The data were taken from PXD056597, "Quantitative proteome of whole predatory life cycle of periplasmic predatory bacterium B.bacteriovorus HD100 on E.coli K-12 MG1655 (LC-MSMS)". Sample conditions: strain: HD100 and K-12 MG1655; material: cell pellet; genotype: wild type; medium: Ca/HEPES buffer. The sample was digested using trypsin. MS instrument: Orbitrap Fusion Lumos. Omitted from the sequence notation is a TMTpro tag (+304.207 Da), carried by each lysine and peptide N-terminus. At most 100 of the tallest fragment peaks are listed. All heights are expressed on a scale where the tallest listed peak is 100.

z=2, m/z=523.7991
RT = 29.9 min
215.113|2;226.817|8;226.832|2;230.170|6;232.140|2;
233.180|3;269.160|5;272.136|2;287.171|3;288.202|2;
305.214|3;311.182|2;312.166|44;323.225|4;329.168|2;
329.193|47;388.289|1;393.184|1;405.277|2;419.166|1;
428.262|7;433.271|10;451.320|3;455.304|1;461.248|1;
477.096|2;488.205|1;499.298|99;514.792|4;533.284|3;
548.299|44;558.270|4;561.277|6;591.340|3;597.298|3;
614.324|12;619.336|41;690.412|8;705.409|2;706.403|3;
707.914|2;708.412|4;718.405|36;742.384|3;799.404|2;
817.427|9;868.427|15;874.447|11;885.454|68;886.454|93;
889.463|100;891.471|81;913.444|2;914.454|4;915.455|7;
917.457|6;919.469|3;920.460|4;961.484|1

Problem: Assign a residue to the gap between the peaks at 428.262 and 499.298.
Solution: Observed 71.036, residue mass 71.037, matched to alanine (A).

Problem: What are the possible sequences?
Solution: QDAVPGR (confident)

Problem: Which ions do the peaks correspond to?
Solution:
y5 499.298
y3 329.193
b2 548.299
y3-17 312.166
b3 619.336
b4 718.405
y6 614.324
b1 433.271
a4 690.412
y4 428.262
p-18^2 514.792
whole tag 305.214
a3 591.340
y6-17 597.298
y2-17 215.113
y3-18 311.182
y2 232.140
a1 405.277

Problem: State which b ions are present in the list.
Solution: b1, b2, b3 and b4.

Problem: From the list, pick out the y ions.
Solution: y2, y3, y4, y5 and y6.

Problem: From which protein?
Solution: Cytochrome c oxidase subunit 2 (ctaC, Q6MR15), residues 160 to 166.

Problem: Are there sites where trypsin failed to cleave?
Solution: No.